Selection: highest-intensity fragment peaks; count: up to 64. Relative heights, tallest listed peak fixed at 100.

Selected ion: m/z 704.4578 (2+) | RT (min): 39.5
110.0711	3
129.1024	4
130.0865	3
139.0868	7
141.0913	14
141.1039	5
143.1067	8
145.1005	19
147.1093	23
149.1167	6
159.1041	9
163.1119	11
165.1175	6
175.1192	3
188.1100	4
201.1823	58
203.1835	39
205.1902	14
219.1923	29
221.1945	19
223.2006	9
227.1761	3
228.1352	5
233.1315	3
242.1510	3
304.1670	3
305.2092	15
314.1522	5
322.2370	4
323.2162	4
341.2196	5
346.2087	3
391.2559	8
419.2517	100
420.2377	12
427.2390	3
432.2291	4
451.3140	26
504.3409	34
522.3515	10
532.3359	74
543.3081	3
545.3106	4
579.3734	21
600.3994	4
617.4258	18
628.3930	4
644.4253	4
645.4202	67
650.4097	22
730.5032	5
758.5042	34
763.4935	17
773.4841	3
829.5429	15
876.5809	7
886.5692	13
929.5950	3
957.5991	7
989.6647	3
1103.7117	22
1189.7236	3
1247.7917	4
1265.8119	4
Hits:
1. (itraq8)-NLLLAGAK(itraq8) - very high
Modified residues: an iTRAQ 8-plex tag on the N-terminus and an iTRAQ 8-plex tag on K8
Elemental formula: C50[13C]14H114N16[15N]2O16
Theoretical neutral mass: 1406.9071 Da
Mass error: -4.3 ppm
Share of listed intensity explained: 55%
Cleavages seen: 7 of 7
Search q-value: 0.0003
Fragment annotation: 227.1761 internal LL, 305.2092 tag ion, 391.2559 a1, 419.2517 b1, 451.3140 y1, 504.3409 a2, 522.3515 y2, 532.3359 b2, 579.3734 y3, 617.4258 a3, 628.3930 b3-NH3, 645.4202 b3, 650.4097 y4, 758.5042 b4, 763.4935 y5, 829.5429 b5, 876.5809 y6, 886.5692 b6, 957.5991 b7, 989.6647 y7

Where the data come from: Taxon: Capra hircus. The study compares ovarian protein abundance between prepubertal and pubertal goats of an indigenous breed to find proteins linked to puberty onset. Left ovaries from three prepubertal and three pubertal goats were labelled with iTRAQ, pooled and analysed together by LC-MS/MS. Sample details: strain: Anhui white goat; material: ovary; itraq mix: prepubertal and pubertal ovaries. Digestion was done with trypsin. The data come from Q Exactive HF.